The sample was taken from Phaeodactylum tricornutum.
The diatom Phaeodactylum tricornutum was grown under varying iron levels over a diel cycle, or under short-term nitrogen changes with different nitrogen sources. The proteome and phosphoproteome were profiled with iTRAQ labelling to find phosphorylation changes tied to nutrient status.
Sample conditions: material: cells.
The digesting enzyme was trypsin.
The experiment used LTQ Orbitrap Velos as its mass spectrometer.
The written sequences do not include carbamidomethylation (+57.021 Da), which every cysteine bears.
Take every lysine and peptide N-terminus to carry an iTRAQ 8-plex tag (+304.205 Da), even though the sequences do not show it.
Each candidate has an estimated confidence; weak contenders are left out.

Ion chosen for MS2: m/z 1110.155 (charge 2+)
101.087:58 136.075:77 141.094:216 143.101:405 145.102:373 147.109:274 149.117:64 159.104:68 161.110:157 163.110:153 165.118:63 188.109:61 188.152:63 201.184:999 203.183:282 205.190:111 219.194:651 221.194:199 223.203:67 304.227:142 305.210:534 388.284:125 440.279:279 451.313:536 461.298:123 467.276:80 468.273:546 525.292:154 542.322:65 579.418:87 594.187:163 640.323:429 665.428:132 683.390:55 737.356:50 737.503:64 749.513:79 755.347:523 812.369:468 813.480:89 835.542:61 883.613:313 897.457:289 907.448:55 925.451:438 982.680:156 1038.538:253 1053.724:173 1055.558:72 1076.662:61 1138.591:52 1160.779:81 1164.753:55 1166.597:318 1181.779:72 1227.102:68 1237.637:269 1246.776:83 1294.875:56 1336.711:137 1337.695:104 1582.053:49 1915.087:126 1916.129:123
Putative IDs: {"YGDDGILQAVKK": "99%"}
Calculated mass: 2218.3089 Da | Protein's organism: Phaeodactylum tricornutum
Ions assigned:
| m/z | ion |
|---|---|
| 468.273 | b1 |
| 451.313 | y1 |
| 305.210 | whole tag |
| 755.347 | b4 |
| 812.369 | b5 |
| 925.451 | b6 |
| 640.323 | b3 |
| 1166.597 | b8 |
| 883.613 | y2 |
| 897.457 | a6 |
| 440.279 | a1 |
| 1237.637 | b9 |
| 1038.538 | b7 |
| 1053.724 | y4 |
| 982.680 | y3 |
| 525.292 | b2 |
| 1336.711 | b10 |
| 136.075 | Y immonium |
| 1181.779 | y5 |
| 1294.875 | y6 |
| 1164.753 | y5-NH3 |
| 907.448 | b6-H2O |